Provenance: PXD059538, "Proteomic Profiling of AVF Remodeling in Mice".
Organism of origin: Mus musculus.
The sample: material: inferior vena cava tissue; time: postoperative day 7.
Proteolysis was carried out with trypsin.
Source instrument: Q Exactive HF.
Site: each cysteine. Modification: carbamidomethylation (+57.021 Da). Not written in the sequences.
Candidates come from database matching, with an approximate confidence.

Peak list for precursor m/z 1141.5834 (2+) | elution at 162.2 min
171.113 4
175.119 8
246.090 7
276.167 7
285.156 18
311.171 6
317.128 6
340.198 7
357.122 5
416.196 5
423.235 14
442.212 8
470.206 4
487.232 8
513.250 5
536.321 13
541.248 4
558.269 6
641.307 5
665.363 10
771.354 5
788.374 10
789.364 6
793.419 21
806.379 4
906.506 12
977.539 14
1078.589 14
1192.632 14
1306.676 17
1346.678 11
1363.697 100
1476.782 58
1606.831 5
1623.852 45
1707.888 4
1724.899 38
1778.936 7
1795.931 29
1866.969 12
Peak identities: 175.12 is y1 +R | 276.17 is y2 +T | 423.24 is y3 +F | 536.32 is y4 +L | 665.36 is y5 +E | 793.42 is y6 +Q | 906.51 is y7 +I | 977.54 is y8 +A | 1078.59 is y9 +T | 1192.63 is y10 +N | 1306.68 is y11 +N | 1363.70 is y12 +G | 1476.78 is y13 +L | 1623.85 is y14 +F | 1724.90 is y15 +T | 1795.93 is y16 +A | 1866.97 is y17 +A | 171.11 is b2 +GL | 285.16 is b3 +N | 416.20 is b4 +M | 487.23 is b5 +A | 558.27 is b6 +A | 806.38 is b8 +TF | 1346.68 is y12-NH3 | 1606.83 is y14-NH3 | 470.21 is b5-NH3 | 541.25 is b6-NH3 | 641.31 is b7-H2O | 788.37 is b8-H2O | 789.36 is b8-NH3 | 246.09 is int NM | 317.13 is int NMA
Candidate: GLNMAATFLGNNTAIQELFTR (99%)
Elemental formula: C100H160N28O31S | Calculated mass: 2281.1525 Da | Mass error: -0.1 ppm | Intensity explained: 92% | Cleavages seen: 19 of 20 | Source protein: Tubulin beta-1 chain (Tubb1, A2AQ07) | Position in protein: 360-380 | Organism: Mus musculus | Observed mass: 2281.152 Da | Order not shown by the fragments: G1-L2